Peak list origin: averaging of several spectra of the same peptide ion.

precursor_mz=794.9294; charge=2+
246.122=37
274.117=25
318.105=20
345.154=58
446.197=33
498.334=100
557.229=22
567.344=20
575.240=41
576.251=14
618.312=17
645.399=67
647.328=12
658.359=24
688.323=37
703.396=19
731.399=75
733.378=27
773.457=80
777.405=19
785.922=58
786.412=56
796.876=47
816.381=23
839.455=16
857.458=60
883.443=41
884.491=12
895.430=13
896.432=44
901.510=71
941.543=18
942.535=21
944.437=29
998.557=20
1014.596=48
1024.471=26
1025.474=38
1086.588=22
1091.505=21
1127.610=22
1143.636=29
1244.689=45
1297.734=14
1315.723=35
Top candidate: C[Carbamidomethyl]LATELQQFPILR (confidence 99%)
PTMs: carbamidomethylation on C1 | Molecular formula: C71H117N19O20S | Theoretical neutral mass: 1587.8443 Da | Matched intensity: 61% | Order not fixed by the main ion series: C1-L2, P10-R13
Fragment annotation:
- a2, 246.122
- b2, 274.117
- b3, 345.154
- b4, 446.197
- y4, 498.334
- b5-H2O, 557.229
- b5, 575.240
- b5 isotope, 576.251
- y5, 645.399
- y11²⁺, 658.359
- b6, 688.323
- y6, 773.457
- parent-H2O²⁺, 785.922
- parent-NH3²⁺, 786.412
- b7, 816.381
- y7-NH3, 884.491
- y7, 901.510
- b8, 944.437
- y8, 1014.596
- b9, 1091.505
- y9, 1143.636
- y10, 1244.689
- y11, 1315.723

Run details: Sample: Zea mays. Fragmentation was carried out by CID.